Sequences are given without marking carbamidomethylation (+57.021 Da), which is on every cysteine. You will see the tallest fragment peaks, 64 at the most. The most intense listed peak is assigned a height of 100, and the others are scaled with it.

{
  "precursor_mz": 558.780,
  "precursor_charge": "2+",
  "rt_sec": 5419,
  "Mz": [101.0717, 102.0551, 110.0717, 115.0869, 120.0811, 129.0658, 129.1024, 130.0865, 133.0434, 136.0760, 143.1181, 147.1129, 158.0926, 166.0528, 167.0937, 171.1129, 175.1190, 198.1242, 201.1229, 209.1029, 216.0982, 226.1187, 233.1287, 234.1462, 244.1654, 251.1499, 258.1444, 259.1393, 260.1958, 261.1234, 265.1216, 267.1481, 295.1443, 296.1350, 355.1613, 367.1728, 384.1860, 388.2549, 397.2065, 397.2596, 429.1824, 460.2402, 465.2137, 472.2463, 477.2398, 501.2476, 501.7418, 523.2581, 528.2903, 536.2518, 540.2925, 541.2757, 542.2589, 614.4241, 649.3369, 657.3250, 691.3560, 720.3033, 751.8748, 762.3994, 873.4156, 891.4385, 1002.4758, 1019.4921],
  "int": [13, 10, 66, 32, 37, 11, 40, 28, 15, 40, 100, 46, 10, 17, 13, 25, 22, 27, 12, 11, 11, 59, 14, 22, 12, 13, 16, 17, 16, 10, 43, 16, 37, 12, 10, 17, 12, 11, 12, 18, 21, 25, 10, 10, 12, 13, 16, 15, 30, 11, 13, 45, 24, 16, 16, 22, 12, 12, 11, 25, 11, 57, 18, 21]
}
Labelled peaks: 147.1129: y1 +K | 260.1958: y2 +L | 397.2596: y3 +H | 528.2903: y4 +M | 691.3560: y5 +Y | 762.3994: y6 +A | 891.4385: y7 +E | 1019.4921: y8 +Q | 226.1187: b2 +PQ | 355.1613: b3 +E | 720.3033: b6 +AYM | 429.1824: b7 2+ +H | 129.1024: y1-H2O | 130.0865: y1-NH3 | 873.4156: y7-H2O | 1002.4758: y8-NH3 | 501.2476: y8-H2O 2+ | 501.7418: y8-NH3 2+ | 198.1242: a2 | 101.0717: Q immonium | 102.0551: E immonium | 110.0717: H immonium | 136.0760: Y immonium
Putative peptide: PQEAYMHLK
Match confidence: 0.99
Other possibilities: none found
Matched intensity: 43% | Bonds covered: 8 of 8 | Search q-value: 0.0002 | Peptide ends: one end was not made by the enzyme

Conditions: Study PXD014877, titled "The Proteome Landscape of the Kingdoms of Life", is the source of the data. Sample details: organism: Gallus gallus; fraction: high-pH fraction 7. Proteins were cut into peptides with trypsin. Mass spectrometer: Q Exactive. Fragmentation method: HCD.